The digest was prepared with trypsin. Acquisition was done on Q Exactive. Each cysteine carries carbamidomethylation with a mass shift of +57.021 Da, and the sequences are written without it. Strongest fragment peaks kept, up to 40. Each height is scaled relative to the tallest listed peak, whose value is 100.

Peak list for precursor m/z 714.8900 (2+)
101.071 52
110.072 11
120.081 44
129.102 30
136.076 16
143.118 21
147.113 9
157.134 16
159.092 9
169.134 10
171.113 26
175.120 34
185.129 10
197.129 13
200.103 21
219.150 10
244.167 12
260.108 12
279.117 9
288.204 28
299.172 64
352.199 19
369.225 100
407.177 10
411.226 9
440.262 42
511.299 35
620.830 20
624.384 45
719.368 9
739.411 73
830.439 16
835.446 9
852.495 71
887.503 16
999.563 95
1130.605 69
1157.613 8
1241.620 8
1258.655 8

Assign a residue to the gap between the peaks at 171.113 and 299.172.
The difference is 128.059, which corresponds to glutamine (Q), residue mass 128.059.

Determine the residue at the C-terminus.
Arginine (R)

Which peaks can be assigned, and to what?
y3 (369.225) | y9 (999.563) | y7 (739.411) | y8 (852.495) | y10 (1130.605) | b3 (299.172) | Q immonium (101.071) | y6 (624.384) | F immonium (120.081) | y4 (440.262) | y5 (511.299) | y1 (175.120) | b2 (171.113) | a2 (143.118) | internal-AQ (200.103) | y11-H2O^2+ (620.830) | y3-NH3 (352.199) | internal-LA-CO (157.134) | internal-QM (260.108) | internal-QMF (407.177) | internal-LA (185.129) | internal-MF (279.117) | b11 (1157.613) | y11 (1258.655)

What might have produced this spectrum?
#1 VAQMFIDLAAPPR 0.99

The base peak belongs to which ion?
The signal at m/z 369.225 is annotated y3: the last 3 residues (PPR), charge 1+.

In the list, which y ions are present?
y1, y3, y4, y5, y6, y7, y8, y9, y10 and y11.

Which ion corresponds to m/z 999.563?
Ion y9 is the peak at m/z 999.563: the last 9 residues (FIDLAAPPR), charge 1+.